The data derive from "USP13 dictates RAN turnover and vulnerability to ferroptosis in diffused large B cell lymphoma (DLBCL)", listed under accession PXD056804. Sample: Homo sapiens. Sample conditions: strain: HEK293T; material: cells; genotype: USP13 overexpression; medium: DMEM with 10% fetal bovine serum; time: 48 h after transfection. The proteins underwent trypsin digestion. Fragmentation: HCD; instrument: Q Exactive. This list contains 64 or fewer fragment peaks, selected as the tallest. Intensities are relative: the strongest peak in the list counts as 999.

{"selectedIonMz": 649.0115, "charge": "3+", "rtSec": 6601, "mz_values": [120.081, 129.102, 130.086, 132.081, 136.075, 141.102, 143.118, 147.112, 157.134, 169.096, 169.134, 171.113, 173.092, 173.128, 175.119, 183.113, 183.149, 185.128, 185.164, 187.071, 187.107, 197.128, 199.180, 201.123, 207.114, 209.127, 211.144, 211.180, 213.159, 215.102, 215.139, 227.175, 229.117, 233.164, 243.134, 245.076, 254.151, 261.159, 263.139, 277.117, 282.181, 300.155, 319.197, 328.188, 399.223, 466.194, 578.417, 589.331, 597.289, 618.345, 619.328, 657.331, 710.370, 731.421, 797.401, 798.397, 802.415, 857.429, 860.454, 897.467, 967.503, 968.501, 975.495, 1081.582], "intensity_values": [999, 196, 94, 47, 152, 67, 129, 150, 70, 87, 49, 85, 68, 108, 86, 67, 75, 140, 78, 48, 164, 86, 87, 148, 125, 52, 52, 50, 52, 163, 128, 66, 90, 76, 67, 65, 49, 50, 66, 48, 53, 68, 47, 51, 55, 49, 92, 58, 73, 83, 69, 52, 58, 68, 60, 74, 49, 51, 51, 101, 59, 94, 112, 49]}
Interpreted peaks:
147.112: y1 +K
319.197: y3 +AT
618.345: y6 +DAI
731.421: y7 +I
975.495: y9 +DE
245.076: b2 +EN[Deamidated]
597.289: b6
710.370: b7 +I
129.102: y1-H2O
130.086: y1-NH3
466.194: b5-H2O
282.181: internal PAI
300.155: internal IDA
120.081: F immonium
Likeliest peptide: EN[Deamidated]APAIIFIDEIDAIATK - very high
Mods: deamidation on N2; Chemical formula: C88H141N19O30; Calculated mass: 1944.0092 Da; Mass error: +1.8 ppm; Share of listed intensity explained: 35%; Bond coverage: 8 of 17; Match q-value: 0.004; From protein: 26S proteasome regulatory subunit 6B (PSMC4, P43686); Protein's organism: Homo sapiens